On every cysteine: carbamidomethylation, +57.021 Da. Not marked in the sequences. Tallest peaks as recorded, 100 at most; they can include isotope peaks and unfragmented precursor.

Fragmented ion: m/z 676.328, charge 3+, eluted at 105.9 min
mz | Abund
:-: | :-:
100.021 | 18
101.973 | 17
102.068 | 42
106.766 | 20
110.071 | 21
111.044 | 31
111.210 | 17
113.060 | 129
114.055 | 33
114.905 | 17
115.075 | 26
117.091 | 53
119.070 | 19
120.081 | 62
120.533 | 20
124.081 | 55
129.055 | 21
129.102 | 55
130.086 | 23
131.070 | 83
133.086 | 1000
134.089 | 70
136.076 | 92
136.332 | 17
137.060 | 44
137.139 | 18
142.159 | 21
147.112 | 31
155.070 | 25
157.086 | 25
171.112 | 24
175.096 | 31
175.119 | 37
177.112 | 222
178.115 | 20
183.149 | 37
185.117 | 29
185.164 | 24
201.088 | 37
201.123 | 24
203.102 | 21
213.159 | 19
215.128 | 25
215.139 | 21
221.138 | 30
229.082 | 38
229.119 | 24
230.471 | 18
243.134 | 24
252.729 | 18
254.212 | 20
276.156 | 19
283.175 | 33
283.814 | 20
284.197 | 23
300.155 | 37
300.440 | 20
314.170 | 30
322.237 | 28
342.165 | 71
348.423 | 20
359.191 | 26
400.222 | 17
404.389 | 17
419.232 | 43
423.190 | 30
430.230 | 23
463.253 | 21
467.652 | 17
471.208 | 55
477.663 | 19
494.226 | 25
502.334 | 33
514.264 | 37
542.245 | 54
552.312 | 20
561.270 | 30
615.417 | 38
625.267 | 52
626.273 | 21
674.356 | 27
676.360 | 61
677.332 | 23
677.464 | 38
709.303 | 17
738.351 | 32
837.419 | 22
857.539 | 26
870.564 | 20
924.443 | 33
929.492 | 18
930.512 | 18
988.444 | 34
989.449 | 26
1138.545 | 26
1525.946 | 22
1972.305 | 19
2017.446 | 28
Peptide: (+42.01)-ADLEAVLADVSYLMAM(+15.99)EK
Certainty: confident
Alternative assignments: none
Mods: acetylation on the N-terminus and oxidation on M16; Matched intensity: 22%; Cleavages seen: 12 of 17; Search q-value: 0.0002; Stretches of unproven order: V6-V10, S11-Y12
Peak labels: immonium Y 136.076; b3 342.165; b4 471.208; y1-H2O 129.102; b5 542.245; y5 625.267; b2 229.082; a2 201.088; y8 988.444; b1 114.055; y8-CH4SO 924.443; y6 738.351; y1 147.112; a3 314.170; y5-CH4SO 561.270; y3 423.190; y6-CH4SO 674.356; y10-CH4SO 1138.545; y8 iso1 989.449; y3-CH4SO 359.191; y4 494.226; y1-NH3 130.086; y4-CH4SO 430.230; y7-CH4SO 837.419; y5 iso1 626.273; y2 276.156

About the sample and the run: The analysed material came from Mus musculus. Conditions of this sample: strain: Fh1-/- clone 1 cell line; material: cells; genotype: Fh1 knockout; time: 48 hours culture; extract: RIME immunoprecipitation, on-bead tryptic digest. The digestion used trypsin. Data were collected with HCD fragmentation on Q Exactive HF.